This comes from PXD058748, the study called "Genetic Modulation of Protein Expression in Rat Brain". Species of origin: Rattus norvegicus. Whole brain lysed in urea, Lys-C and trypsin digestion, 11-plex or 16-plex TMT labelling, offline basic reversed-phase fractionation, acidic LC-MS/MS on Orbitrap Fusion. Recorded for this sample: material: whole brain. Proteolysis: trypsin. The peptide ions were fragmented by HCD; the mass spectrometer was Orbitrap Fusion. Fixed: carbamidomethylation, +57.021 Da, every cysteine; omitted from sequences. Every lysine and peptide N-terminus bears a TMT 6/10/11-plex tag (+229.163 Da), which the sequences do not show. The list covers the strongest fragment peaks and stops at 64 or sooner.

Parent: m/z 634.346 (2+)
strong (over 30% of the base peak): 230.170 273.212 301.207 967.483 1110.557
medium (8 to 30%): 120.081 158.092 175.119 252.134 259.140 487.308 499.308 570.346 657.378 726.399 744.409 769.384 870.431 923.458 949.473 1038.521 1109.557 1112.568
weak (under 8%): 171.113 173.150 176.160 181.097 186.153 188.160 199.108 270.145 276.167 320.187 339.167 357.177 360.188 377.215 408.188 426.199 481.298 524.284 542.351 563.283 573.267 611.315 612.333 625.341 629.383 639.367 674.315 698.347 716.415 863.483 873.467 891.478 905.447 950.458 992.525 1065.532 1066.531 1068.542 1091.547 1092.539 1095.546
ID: APTASSFTTR
Assignment confidence: near certain, 99%
Next best: none
Modified residues: only the fixed ones
Chemical formula: C52[13C]4H91N14[15N]O18
Calculated mass: 1266.6771 Da
Intensity explained: 73%
Bond coverage: 9 of 9
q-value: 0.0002
Protein: ArfGAP with SH3 domain, ankyrin repeat and PH domain 2 (Asap2, A0A8I6GLF1)
Taxon: Rattus norvegicus
Measured neutral mass: 1266.677 Da
Stretches of unproven order: none
Fragment matches:
230.170: whole tag
967.483: y9
273.212: a1
301.207: b1
175.119: y1
744.409: b6
120.081: imm. F
657.378: b5
570.346: b4
870.431: y8
726.399: b6-H2O
949.473: y9-H2O
259.140: y2-NH3
158.092: y1-NH3
769.384: y7
252.134: PTA-H2O internal
499.308: b3
950.458: y9-NH3
863.483: a7
891.478: b7
542.351: a4
698.347: y6
357.177: PTAS internal
639.367: b5-H2O
276.167: y2
716.415: a6
360.188: y3-NH3
625.341: precursor-H2O++
181.097: PT-H2O internal
270.145: PTA internal
171.113: PT-CO internal
199.108: PT internal
524.284: y4
611.315: y5
377.215: y3
992.525: b8
629.383: a5
481.298: b3-H2O
873.467: b7-H2O